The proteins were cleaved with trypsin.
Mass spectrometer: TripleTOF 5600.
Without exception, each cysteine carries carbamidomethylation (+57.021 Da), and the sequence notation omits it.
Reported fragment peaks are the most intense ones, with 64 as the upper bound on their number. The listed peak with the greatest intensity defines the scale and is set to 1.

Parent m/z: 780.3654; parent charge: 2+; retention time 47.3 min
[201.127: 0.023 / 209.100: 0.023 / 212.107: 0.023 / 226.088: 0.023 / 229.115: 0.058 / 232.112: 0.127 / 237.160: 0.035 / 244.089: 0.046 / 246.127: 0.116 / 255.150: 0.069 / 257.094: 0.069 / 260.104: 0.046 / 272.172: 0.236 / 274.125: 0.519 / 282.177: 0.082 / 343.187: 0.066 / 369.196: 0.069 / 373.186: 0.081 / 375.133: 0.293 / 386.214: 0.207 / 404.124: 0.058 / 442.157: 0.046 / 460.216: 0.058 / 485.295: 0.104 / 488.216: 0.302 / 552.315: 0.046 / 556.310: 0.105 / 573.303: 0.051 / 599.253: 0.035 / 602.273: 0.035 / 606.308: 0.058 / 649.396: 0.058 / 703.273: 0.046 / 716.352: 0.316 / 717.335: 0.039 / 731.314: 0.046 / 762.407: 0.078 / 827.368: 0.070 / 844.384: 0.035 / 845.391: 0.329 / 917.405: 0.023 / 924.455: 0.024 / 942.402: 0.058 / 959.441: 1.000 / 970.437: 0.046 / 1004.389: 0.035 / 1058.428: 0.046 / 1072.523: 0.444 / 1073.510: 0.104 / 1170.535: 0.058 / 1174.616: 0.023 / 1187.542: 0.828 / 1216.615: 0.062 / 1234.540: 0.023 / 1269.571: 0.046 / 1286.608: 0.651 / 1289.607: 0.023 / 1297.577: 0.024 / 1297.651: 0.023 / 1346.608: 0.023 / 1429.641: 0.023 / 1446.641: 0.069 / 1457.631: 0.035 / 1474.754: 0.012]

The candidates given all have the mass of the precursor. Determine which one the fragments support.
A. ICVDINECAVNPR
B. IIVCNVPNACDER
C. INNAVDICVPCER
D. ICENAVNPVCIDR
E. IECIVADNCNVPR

A

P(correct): 99%
Explained peaks:
* 272.172 = y(2)
* 386.214 = y(3)
* 556.310 = y(5)
* 716.352 = y(6)
* 845.391 = y(7)
* 959.441 = y(8)
* 1072.523 = y(9)
* 1187.542 = y(10)
* 1286.608 = y(11)
* 1446.641 = y(12)
* 274.125 = b(2)
* 373.186 = b(3)
* 488.216 = b(4)
* 844.384 = b(7)
* 255.150 = y(2)-NH3
* 942.402 = y(8)-NH3
* 1170.535 = y(10)-NH3
* 1269.571 = y(11)-NH3
* 1429.641 = y(12)-NH3
* 827.368 = b(7)-NH3
* 1058.428 = b(9)-NH3
* 246.127 = a(2)
* 232.112 = internal-CV-CO
* 260.104 = internal-CV
* 375.133 = internal-CVD
* 404.124 = internal-NEC